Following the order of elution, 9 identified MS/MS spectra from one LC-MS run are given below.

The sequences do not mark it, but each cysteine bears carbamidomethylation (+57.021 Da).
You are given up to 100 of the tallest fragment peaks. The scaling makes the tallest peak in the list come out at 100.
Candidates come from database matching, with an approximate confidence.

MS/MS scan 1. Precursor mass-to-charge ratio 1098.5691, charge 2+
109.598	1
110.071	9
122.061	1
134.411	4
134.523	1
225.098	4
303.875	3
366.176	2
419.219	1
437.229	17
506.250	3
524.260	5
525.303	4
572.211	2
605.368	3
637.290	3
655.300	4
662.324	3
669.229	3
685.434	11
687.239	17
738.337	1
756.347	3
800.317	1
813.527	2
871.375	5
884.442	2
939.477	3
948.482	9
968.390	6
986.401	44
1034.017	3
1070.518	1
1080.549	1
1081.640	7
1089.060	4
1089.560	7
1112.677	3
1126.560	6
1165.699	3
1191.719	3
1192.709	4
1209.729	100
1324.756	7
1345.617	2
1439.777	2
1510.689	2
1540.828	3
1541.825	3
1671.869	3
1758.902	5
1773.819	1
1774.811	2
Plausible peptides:
1) WLHSMTDDPPTTKPLTARK via the M+1 peak (99%)
Chemical formula: C97H155N27O29S
Neutral mass: 2195.124 Da (M+1 peak)
Residues the ladder does not order: W1-L2, P10-T12, P14-K19
Matched peaks: y11+ 1209.729, b8+ 986.401, b3+ 437.229, y6+ 685.434, y17++ 948.482, imm. H 110.071, parent-NH3++ 1089.560, y12+ 1324.756, b8-H2O+ 968.390, b7+ 871.375, y16+ 1758.902, b4+ 524.260, y11-NH3+ 1192.709, internal HS 225.098, internal PPTTK 525.303, parent-H2O++ 1089.060, b5+ 655.300, y14+ 13C 1541.825, y11++ 605.368, y10+ 1112.677, y15+ 1671.869, y14+ 1540.828, y17-H2O++ 939.477, b6+ 756.347, y11-H2O+ 1191.719, b4-H2O+ 506.250, b5-H2O+ 637.290, y13+ 1439.777, y7+ 813.527, b13+ 1510.689, b6-H2O+ 738.337, b3-H2O+ 419.219

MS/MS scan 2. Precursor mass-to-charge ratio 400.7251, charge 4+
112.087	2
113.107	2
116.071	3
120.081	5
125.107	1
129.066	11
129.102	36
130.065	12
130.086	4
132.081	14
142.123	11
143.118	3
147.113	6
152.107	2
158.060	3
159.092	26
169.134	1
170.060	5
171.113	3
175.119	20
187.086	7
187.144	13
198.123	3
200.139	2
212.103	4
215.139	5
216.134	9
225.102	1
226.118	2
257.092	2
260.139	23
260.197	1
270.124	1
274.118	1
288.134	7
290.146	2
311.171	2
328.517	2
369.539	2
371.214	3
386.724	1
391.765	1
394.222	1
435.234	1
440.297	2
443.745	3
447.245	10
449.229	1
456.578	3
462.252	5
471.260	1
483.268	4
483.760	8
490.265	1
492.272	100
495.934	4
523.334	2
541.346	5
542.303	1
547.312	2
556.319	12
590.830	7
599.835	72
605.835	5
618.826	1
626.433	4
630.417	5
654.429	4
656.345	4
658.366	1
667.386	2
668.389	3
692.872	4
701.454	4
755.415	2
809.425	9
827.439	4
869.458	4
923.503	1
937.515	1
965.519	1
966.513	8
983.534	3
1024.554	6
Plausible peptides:
1) ITWSKPNVNLRDR via the M+1 peak (99%)
Chemical formula: C70H115N23O20
Neutral mass: 1598.871 Da (M+1 peak)
Residues the ladder does not order: V8-R11
Matched peaks: y8++ 492.272, y10++ 599.835, imm. W 159.092, internal TW-CO 260.139, y1+ 175.119, a2+ 187.144, y9++ 556.319, internal SK 216.134, b7-H2O+ 809.425, y8-NH3+ 966.513, y8-NH3++ 483.760, y10-H2O++ 590.830, internal TW 288.134, b2+ 215.139, y11+++ 462.252, internal PN 212.103, y12+++ 495.934, y8-H2O++ 483.268, b7+ 827.439, y11++ 692.872, y7-NH3+ 869.458, y5-NH3+ 656.345, y8+ 983.534, y7++ 443.745, internal SK-H2O 198.123, y9+++ 371.214, y8+++ 328.517, y9-H2O++ 547.312, imm. R-NH3 112.087, y6-NH3+ 755.415, y2+ 290.146, internal PNV 311.171, y6++ 386.724, internal WS 274.118, y8-H2O+ 965.519, internal TW-H2O 270.124, y4-NH3+ 542.303, y7-NH3++ 435.234

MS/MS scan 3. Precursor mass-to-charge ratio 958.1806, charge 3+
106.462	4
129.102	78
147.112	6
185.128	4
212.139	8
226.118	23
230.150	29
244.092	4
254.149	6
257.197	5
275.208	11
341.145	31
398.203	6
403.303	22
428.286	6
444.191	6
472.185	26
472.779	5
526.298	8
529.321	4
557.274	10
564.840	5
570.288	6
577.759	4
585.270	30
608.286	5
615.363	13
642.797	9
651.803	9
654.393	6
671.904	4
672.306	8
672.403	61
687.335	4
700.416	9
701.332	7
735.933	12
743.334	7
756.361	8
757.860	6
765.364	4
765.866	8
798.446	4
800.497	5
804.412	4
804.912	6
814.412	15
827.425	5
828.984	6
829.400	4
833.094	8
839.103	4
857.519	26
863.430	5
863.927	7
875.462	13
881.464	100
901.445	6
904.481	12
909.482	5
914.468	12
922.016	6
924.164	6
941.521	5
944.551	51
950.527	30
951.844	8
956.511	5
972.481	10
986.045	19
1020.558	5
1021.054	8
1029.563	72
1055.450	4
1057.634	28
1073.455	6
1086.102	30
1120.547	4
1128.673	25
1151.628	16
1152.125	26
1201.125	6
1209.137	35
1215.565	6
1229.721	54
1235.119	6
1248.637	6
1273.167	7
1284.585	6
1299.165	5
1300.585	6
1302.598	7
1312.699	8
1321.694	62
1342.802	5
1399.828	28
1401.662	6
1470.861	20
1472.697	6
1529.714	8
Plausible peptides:
1) TKPQDMISAGGESVAGITAISGKPGDKKK via the M+1 peak (99%)
Chemical formula: C122H211N35O42S
Neutral mass: 2871.520 Da (M+1 peak)
Residues the ladder does not order: G11-E12, P24-D26
Matched peaks: y27+++ 881.464, y1-H2O+ 129.102, y22++ 1029.563, y27++ 1321.694, y6+ 672.403, y12+ 1229.721, y9+ 944.551, y25++ 1209.137, internal PQD 341.145, y20++ 950.527, y23++ 1086.102, internal PQDMI 585.270, b2+ 230.150, y10+ 1057.634, y14+ 1399.828, y8+ 857.519, y24++ 13C 1152.125, internal PQDM 472.185, y11+ 1128.673, internal PQ 226.118, y3+ 403.303, y15+ 1470.861, y21++ 986.045, y24++ 1151.628, b7+ 814.412, y12++ 615.363, y15++ 735.933, y2+ 275.208, b9+ 972.481, b13-H2O++ 642.797, b13++ 651.803, y14++ 700.416, b2-H2O+ 212.139, y22-NH3++ 1021.054, b16++ 13C 765.866, internal PGDKK 526.298, parent-H2O+++ 951.844, b16+ 1529.714, b16-H2O++ 756.361, b6+ 701.332, b13+ 1302.598, y26++ 1273.167, b18-H2O++ 13C 863.927, b13-H2O+ 1284.585, b14+ 1401.662, b26++ 1235.119, b8+ 901.445, y28+++ 924.164, b12+ 1215.565, b15+ 1472.697, y1+ 147.112, y19++ 922.016, b5+ 570.288, internal KPGD 398.203, y6-H2O+ 654.393, y17++ 828.984, y22-H2O++ 1020.558, y13+ 1342.802, y7+ 800.497, y2-H2O+ 257.197, y9++ 472.779, y20-H2O++ 941.521, b27++ 1299.165, y11++ 564.840, b18-H2O++ 863.430, b12++ 608.286, b16++ 765.364, internal QD 244.092, y13++ 671.904, internal AI 185.128, y10++ 529.321

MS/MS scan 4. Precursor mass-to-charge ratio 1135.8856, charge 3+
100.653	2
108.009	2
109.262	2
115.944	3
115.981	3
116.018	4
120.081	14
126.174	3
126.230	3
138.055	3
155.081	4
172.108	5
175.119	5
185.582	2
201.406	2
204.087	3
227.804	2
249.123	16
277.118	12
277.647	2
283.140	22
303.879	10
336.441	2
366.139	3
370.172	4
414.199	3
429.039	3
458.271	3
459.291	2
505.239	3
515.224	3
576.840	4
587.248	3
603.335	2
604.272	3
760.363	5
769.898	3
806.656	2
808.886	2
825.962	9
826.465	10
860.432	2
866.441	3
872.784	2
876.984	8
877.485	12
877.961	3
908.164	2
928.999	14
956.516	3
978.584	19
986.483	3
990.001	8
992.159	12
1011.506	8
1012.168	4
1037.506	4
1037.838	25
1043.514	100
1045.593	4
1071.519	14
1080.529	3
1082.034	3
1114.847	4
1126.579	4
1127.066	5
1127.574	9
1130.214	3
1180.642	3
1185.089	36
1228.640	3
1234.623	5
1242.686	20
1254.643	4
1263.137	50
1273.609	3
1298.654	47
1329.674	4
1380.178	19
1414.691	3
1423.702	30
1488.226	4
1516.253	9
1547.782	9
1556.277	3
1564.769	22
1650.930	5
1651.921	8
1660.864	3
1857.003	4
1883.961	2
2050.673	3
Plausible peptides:
1) FEPGQSYAGVVQYSHSQMQEHVSLRSPSIR via the M+1 peak (90%)
Chemical formula: C148H226N44O47S
Neutral mass: 3404.635 Da (M+1 peak)
Residues the ladder does not order: F1-E2, G4-Q5, V11-Q12, S14-V22, S23-I29
Matched peaks: y28+++ 1043.514, y22++ 1263.137, y23++ 1298.654, y20++ 1185.089, y25++ 1423.702, y28++ 1564.769, internal PGQ 283.140, y24++ 1380.178, a2+ 249.123, y18++ 1071.519, imm. F 120.081, b2+ 277.118, y27++ 1516.253, y17++ 990.001, y21++ 1234.623, y1+ 175.119, internal PGQS 370.172, y8++ 458.271, internal PGQSYA 604.272

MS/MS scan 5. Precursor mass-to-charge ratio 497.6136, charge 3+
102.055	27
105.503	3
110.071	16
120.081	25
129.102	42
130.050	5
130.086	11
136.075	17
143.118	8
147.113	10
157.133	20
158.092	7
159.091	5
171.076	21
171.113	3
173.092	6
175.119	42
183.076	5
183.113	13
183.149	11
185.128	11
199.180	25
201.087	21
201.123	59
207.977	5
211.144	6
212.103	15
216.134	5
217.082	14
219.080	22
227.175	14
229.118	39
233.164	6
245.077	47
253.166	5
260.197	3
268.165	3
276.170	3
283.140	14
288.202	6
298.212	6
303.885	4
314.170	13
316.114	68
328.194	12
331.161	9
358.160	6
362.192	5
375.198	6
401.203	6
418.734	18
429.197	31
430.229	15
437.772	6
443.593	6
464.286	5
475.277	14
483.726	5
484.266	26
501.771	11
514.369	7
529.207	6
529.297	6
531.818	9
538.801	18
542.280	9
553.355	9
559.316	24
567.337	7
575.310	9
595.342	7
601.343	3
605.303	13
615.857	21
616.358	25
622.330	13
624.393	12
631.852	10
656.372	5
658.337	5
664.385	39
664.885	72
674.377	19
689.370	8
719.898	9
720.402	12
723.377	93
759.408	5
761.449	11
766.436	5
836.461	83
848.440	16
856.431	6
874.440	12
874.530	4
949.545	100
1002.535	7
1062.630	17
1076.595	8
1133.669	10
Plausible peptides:
1) IDEAILITW[Dioxidation]TKR (90%)
Chemical formula: C67H111N17O21
Neutral mass: 1489.819 Da
Residues the ladder does not order: W9-K11
Matched peaks: y7+ 949.545, y5+ 723.377, y6+ 836.461, internal DEA 316.114, a2+ 201.123, y1+ 175.119, b2+ 229.118, b4+ 429.197, imm. E 102.055, y6++ 418.734, y8+ 1062.630, y7++ 475.277, internal EAI 314.170, y4+ 622.330, y4-NH3+ 605.303, y10++ 631.852, y9+ 1133.669, y8++ 531.818, b5+ 542.280, y11++ 689.370, y9++ 567.337, y1-NH3+ 158.092, internal AIL 298.212, b3+ 358.160, a4+ 401.203, imm. W 159.091, y5++ 362.192

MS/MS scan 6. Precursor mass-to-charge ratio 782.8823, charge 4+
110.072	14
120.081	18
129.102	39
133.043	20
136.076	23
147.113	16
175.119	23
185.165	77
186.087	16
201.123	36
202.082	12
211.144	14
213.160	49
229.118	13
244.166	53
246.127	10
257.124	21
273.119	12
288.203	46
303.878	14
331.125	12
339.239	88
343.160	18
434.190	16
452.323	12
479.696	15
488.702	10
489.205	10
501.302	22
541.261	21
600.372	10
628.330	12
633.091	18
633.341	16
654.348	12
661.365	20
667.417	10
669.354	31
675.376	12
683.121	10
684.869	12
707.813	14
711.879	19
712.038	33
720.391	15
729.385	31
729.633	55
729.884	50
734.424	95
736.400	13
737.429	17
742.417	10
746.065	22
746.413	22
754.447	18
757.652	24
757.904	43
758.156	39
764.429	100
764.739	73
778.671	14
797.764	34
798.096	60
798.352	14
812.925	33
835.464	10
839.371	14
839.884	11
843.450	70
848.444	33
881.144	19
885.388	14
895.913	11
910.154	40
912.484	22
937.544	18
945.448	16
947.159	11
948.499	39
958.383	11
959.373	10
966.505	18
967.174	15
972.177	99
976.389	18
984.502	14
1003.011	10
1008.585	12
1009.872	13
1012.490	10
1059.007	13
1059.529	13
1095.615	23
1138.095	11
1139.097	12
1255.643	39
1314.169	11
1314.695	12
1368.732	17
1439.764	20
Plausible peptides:
1) QHQGTYTCIASNAAGQALCSASLHVSGLPK via the M+1 peak (98%)
Chemical formula: C131H211N41O44S2
Neutral mass: 3127.500 Da (M+1 peak)
Residues the ladder does not order: Q1-C8, I9-A10, S11-A13, G15-Q16, S22-L23, S26-L28
Matched peaks: y3-H2O+ 339.239, y2+ 244.166, y12+ 1255.643, y1-H2O+ 129.102, y16++ 812.925, y17++ 848.444, y11+ 1095.615, imm. Y 136.076, y5+ 501.302, internal NAA 257.124, imm. C(cam) 133.043, y14+ 1439.764, y14-NH3++ 711.879, y9+ 937.544, b8+ 976.389, y7+ 737.429, y13+ 1368.732, y1+ 147.113, y14++ 720.391, b8-H2O++ 479.696, y20++ 984.502, imm. H 110.072, b13-H2O++ 707.813, b7-H2O+ 798.352, y10+ 1008.585, y13++ 684.869, y12++ 628.330, internal ASN 273.119, b8-H2O+ 958.383, b8-NH3+ 959.373, y6+ 600.372, b8++ 13C 489.205, b8++ 488.702

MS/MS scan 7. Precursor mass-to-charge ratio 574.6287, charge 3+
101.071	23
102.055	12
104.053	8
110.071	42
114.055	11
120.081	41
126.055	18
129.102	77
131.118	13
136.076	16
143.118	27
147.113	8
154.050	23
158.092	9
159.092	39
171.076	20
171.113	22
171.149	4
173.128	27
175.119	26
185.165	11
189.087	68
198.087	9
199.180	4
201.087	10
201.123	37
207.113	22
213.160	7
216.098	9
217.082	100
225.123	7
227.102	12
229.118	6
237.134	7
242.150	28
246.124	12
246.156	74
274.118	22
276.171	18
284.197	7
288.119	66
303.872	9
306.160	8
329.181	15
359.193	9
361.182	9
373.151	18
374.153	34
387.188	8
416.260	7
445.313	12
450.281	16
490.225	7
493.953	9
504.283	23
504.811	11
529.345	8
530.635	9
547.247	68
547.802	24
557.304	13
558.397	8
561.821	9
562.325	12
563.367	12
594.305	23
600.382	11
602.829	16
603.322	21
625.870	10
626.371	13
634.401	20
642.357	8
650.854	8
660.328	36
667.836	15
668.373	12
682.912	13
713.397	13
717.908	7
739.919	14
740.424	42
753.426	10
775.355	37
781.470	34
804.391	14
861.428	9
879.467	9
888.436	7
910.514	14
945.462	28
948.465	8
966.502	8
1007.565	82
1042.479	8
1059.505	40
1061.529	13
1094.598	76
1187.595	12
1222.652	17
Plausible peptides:
1) ISWFKNGLDLGEDAR via the M+1 peak (99%)
Chemical formula: C77H117N21O24
Neutral mass: 1720.864 Da (M+1 peak)
Residues the ladder does not order: none
Matched peaks: y2+ 246.156, y5+ 547.247, imm. F 120.081, y10+ 1059.505, imm. W 159.092, b2+ 201.123, y7+ 775.355, y6+ 660.328, y9+ 945.462, a2+ 173.128, y1+ 175.119, y11++ 594.305, y12++ 667.836, y14++ 804.391, b9+ 1061.529, y11+ 1187.595, imm. E 102.055, y3+ 361.182, y1-NH3+ 158.092, y10-NH3+ 1042.479, y4+ 490.225, y8+ 888.436

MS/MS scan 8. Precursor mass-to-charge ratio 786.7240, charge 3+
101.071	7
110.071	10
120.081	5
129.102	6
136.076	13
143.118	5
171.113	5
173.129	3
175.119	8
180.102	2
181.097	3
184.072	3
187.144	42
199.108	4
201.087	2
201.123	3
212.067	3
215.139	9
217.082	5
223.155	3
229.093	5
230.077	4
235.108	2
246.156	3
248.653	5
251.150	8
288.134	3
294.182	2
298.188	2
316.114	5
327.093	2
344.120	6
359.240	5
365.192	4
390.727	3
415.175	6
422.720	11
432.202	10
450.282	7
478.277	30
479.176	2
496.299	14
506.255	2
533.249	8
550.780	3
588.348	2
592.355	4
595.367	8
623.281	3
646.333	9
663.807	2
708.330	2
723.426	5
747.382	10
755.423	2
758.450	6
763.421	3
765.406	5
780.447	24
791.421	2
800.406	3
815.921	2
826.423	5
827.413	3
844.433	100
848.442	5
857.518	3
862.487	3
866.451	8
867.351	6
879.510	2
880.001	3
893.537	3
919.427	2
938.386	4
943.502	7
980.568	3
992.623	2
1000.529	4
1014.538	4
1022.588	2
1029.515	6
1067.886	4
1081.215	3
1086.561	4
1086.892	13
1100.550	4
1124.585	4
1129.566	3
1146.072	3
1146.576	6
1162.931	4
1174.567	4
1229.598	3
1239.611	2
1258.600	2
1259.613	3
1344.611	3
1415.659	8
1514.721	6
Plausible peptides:
1) HLGGIPW[Trp->Kynurenin]TYAEDAVPTLTPCR (90%)
Chemical formula: C105H160N28O32S
Neutral mass: 2357.150 Da
Residues the ladder does not order: H1-L2, P6-W7, P19-C20
Matched peaks: y7+ 844.433, internal TL-CO 187.144, b5+ 478.277, imm. Y 136.076, y7++ 422.720, imm. H 110.071, y6+ 747.382, y3+ 432.202, y5+ 646.333, internal TL 215.139, y1+ 175.119, b13+ 1415.659, y4+ 533.249, b2+ 251.150, b8+ 866.451, a5+ 450.282, y8+ 943.502, b9+ 1029.515, b14+ 1514.721, y3-NH3+ 415.175, b7+ 765.406, b8-H2O+ 848.442, internal AED 316.114, internal LG-CO 143.118, y7-H2O+ 826.423, internal LG 171.113, internal PT 199.108, b10+ 1100.550, y9+ 1014.538, b4+ 365.192, y7-NH3+ 827.413, y10+ 1129.566, b11+ 1229.598, internal PW[Trp->Kynurenin] 288.134, internal PT-H2O 181.097, b10++ 550.780, a2+ 223.155, internal PW[Trp->Kynurenin]TYA 623.281, y11+ 13C 1259.613, b12+ 1344.611, b9-H2O++ 506.255, b13++ 708.330, y11+ 1258.600, internal YAED 479.176, internal YA 235.108, internal AE 201.087, b12-H2O++ 663.807

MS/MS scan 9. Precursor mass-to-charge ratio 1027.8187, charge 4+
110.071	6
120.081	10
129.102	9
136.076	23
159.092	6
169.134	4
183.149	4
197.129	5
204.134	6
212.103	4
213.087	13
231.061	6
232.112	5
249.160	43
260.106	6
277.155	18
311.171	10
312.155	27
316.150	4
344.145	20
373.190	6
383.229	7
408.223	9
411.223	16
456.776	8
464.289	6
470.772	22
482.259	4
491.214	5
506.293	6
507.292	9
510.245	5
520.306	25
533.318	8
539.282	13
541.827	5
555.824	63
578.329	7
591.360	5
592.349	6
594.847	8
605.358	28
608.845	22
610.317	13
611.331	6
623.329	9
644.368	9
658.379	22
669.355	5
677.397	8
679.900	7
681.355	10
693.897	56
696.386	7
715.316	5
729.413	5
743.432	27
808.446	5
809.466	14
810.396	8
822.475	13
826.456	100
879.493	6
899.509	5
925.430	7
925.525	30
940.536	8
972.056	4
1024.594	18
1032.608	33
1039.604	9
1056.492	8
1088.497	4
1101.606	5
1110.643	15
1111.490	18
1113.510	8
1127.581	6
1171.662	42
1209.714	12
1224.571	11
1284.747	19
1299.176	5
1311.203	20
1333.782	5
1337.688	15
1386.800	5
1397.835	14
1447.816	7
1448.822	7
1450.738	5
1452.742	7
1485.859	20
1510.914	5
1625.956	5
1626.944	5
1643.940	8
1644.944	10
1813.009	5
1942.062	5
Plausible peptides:
1) YLPGHKLPPNVVAVPDVVQAAEDADILIFVVPHQFIGK via the M+2 peak (99%)
Chemical formula: C194H301N47O51
Neutral mass: 4107.246 Da (M+2 peak)
Residues the ladder does not order: Y1-L2, P3-K6, P8-V11, P15-A24, P32-H33, F35-I36, G37-K38
Matched peaks: y7+ 826.456, b13++ 693.897, a2+ 249.160, y10+ 1171.662, y8+ 925.525, internal VPD 312.155, b14++ 743.432, imm. Y 136.076, b12++ 658.379, b11++ 608.845, y24++ 1311.203, b14+ 1485.859, y11+ 1284.747, y9+ 1024.594, b2+ 277.155, internal VPDV 411.223, b7+ 809.466, y12+ 1397.835, internal PD 213.087, internal PDVVQA 610.317, internal PDVVQ 539.282, internal PNV 311.171, imm. F 120.081, y1-H2O+ 129.102, internal PHQFI 623.329, internal PPNV 408.223, internal PPNVV 507.292, internal PGHKL 533.318, b6+ 696.386, internal PPNVVA 578.329, y5+ 592.349, y2+ 204.134, imm. H 110.071, y4+ 464.289, internal PHQF 510.245, b13+ 1386.800, internal VP 197.129, y14+ 1625.956, y13+ 1510.914, internal VP-CO 169.134, internal PN 212.103

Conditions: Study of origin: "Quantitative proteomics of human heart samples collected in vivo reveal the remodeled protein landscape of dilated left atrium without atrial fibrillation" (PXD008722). The sample derives from Homo sapiens. Recorded for this sample: material: right atrium biopsy; clinical group: mitral valve regurgitation; fraction: 5. The digesting enzyme was trypsin. These are HCD spectra acquired on Q Exactive.